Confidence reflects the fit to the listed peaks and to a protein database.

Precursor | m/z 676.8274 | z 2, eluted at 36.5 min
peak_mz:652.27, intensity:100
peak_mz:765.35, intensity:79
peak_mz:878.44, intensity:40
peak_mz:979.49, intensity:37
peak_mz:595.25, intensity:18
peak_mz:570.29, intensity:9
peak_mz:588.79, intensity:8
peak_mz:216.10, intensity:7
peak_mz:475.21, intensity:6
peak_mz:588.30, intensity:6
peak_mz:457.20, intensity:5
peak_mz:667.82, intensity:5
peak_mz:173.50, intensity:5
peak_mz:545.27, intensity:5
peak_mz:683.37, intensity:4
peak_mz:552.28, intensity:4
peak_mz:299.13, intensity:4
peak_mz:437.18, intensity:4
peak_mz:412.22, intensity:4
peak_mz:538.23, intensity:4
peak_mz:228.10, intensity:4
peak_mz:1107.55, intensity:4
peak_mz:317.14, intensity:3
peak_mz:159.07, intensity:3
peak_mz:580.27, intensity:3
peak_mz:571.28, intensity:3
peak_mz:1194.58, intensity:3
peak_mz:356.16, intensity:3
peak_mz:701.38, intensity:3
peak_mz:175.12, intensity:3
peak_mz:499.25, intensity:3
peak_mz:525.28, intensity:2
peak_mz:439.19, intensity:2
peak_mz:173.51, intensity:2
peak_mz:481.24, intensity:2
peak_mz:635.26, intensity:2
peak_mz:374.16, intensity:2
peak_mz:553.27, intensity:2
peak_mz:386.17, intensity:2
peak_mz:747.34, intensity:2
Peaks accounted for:
ion	m/z
y1 +R	175.12
y3 +TC(+58.01)	437.18
y4 +T	538.23
y5 +G	595.25
y6 +G	652.27
y7 +L	765.35
y8 +L	878.44
y9 +T	979.49
y10 +Q	1107.55
y11 +S	1194.58
b2 +AS	159.07
b4 +SQ	374.16
b5 +T	475.21
b6 +L	588.30
b7 +L	701.38
y7-H2O	747.34
y9-H2O++	481.24
y10-H2O++	545.27
y11-H2O++	588.79
b3-H2O	228.10
b4-H2O	356.16
b5-H2O	457.20
b6-H2O	570.29
b7-H2O	683.37
precursor-H2O++	667.82
int(SQ)	216.10
int(SQT-H2O)	299.13
int(SQT)	317.14
Candidate: ASSQTLLGGTTC(+58.01)R
Posterior probability: 0.99
Modified residues: carboxymethylation on C12; Formula: C53H93N17O22S; Monoisotopic mass: 1351.6402 Da; Cleavages seen: 10 of 12; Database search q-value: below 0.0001

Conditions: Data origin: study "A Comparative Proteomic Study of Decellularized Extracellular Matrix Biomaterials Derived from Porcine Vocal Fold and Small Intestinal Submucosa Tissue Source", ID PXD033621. Species of origin: Sus scrofa. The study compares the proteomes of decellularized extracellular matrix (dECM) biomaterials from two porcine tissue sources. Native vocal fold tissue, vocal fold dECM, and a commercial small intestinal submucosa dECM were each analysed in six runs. Recorded for this sample: material: vocal fold; treatment: decellularized. The proteins had been digested by trypsin. Instrument = Orbitrap Fusion.